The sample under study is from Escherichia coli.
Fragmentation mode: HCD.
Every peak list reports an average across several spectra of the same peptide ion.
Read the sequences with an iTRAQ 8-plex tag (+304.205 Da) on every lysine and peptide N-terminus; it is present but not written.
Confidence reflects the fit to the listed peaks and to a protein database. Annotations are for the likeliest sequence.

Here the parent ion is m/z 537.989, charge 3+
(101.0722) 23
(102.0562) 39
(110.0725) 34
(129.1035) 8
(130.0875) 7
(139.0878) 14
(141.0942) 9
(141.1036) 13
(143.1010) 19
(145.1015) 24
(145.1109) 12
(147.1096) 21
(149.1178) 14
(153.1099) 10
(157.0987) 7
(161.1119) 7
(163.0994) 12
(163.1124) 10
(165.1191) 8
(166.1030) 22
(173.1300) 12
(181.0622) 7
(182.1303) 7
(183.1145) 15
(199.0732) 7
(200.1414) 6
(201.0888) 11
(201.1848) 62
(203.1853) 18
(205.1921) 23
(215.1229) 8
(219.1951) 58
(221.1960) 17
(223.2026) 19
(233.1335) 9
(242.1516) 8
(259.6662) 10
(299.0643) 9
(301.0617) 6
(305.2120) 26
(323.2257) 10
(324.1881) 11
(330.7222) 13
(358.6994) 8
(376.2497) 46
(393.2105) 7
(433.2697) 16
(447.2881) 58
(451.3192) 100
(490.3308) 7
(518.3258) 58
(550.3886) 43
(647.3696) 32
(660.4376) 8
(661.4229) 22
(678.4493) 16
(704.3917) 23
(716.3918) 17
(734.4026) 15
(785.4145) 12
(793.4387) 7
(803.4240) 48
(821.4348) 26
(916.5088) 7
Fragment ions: 451.3192 y1 +K | 550.3886 y2 +V | 678.4493 y3 +Q | 376.2497 b1 +A | 447.2881 b2 +A | 518.3258 b3 +A | 647.3696 b4 +E | 734.4026 b5 +S | 821.4348 b6 +S | 660.4376 y3-H2O | 661.4229 y3-NH3 | 716.3918 b5-H2O | 803.4240 b6-H2O | 916.5088 b7-H2O | 490.3308 a3 | 793.4387 a6 | 101.0722 imm. Q | 102.0562 imm. E | 305.2120 intact tag
Assignment: AAAESSIQVK - almost certain
Modifications: only the fixed ones
Monoisotopic mass: 1610.9453 Da
Protein: DNA-directed RNA polymerase subunit beta' (rpoC, P0A8T7)
Location: 944-953
Residues whose order the peaks leave open: none